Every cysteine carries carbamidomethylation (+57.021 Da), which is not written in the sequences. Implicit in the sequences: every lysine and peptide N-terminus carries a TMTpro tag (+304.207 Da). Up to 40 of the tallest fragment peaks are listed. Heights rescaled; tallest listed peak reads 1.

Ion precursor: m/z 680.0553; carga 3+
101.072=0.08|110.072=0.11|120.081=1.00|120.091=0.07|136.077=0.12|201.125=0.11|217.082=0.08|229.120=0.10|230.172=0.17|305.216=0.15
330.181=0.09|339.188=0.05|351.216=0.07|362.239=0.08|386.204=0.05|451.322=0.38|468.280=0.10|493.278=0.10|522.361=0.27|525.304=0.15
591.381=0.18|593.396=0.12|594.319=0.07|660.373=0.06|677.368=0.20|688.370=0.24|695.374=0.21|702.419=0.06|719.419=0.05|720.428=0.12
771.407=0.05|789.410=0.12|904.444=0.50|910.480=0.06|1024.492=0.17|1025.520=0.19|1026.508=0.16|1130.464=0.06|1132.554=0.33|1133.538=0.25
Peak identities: 451.32 (y1); 522.36 (y2); 593.40 (y3); 468.28 (b1); 525.30 (b2); 688.37 (b3); 789.41 (b4); 904.44 (b5); 1132.55 (b7); 771.41 (b4-18); 660.37 (a3); 136.08 (Y immonium); 305.22 (intact tag)
Top candidate: YGYTDIDLLSAAK (99%)
Formula: C81[13C]14H150N16[15N]4O28; Calculated monoisotopic mass: 2037.1280 Da; Precursor mass error: +7.9 ppm; Share of listed intensity explained: 40%; Source protein: TGF-beta-activated kinase 1 and MAP3K7-binding protein 1 (Tab1, Q8CF89); Taxon: Mus musculus; Residues the ladder does not order: I6-D7, L8-S10

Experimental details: The analysed material came from Mus musculus. Experimental condition: material: medial prefrontal cortex. The digesting enzyme was trypsin. Instrument for these spectra: Orbitrap Fusion Lumos.